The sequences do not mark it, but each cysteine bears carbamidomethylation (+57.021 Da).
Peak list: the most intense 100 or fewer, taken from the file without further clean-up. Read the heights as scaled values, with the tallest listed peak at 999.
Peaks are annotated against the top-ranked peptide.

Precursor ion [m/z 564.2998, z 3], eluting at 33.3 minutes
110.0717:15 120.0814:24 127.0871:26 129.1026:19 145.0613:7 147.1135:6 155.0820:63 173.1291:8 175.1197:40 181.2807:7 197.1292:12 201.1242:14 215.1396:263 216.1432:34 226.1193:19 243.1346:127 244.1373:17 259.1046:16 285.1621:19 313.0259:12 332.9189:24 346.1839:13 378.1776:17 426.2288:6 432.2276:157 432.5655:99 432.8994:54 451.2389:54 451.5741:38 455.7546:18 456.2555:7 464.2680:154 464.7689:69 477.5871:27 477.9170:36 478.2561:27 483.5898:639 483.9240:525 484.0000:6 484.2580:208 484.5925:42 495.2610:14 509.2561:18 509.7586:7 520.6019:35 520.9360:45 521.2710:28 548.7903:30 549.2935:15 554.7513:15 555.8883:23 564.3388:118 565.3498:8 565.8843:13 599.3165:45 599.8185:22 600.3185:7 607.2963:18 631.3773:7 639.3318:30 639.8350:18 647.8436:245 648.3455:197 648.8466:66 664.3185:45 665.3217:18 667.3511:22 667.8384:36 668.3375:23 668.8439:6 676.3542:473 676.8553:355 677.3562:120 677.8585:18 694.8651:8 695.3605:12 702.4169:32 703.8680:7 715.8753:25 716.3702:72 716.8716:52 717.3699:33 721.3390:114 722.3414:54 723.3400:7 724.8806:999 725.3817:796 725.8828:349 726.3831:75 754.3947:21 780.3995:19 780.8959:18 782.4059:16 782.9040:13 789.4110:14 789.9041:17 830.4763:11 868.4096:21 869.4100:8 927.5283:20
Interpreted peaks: 175.1197 -> y1 +R | 285.1621 -> y5++ | 754.3947 -> y8 +GGA | 455.7546 -> y9++ +R | 548.7903 -> y10++ +W | 599.3165 -> y11++ +T | 647.8436 -> y12++ +P | 676.3542 -> y13++ +G | 451.2389 -> y13+++ | 724.8806 -> y14++ +P | 483.5898 -> y14+++ | 243.1346 -> b2 +LE | 639.3318 -> y12-NH3++ | 667.3511 -> y13-H2O++ | 667.8384 -> y13-NH3++ | 715.8753 -> y14-H2O++ | 716.3702 -> y14-NH3++ | 780.3995 -> y15-H2O++ | 215.1396 -> a2 | 127.0871 -> int PG-CO | 155.0820 -> int PG | 173.1291 -> int LS-CO | 201.1242 -> int LS | 695.3605 -> int PGPTWR | 110.0717 -> Imm-H | 216.1432 -> a2 M+1 | 244.1373 -> b2 M+1 | 451.5741 -> y13+++ M+1 | 456.2555 -> y9++ M+1 | 483.9240 -> y14+++ M+1 | 484.2580 -> y14+++ M+2 | 484.5925 -> y14+++ M+3 | 549.2935 -> y10++ M+1 | 599.8185 -> y11++ M+1 | 600.3185 -> y11++ M+2 | 639.8350 -> y12-NH3++ M+1 | 648.3455 -> y12++ M+1 | 648.8466 -> y12++ M+2 | 668.3375 -> y13-NH3++ M+1 | 668.8439 -> y13-NH3++ M+2 | 676.8553 -> y13++ M+1 | 677.3562 -> y13++ M+2 | 677.8585 -> y13++ M+3 | 716.8716 -> y14-NH3++ M+1 | 717.3699 -> y14-NH3++ M+2 | 725.3817 -> y14++ M+1 | 725.8828 -> y14++ M+2 | 726.3831 -> y14++ M+3 | 780.8959 -> y15-H2O++ M+1
Ranking:
#1 LEPGPTWRGGAHGLSR (0.99)
Molecular formula: C74H115N25O21
Theoretical neutral mass: 1689.8699 Da
Share of listed intensity explained: 80%
Source protein: Transmembrane protein 184B (TMEM184B, Q9Y519)
Protein positions: 370-385
Protein's organism: Homo sapiens
Observed mass: 1689.878 Da

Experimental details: The sample under study is from Homo sapiens. Fragmentation technique: HCD.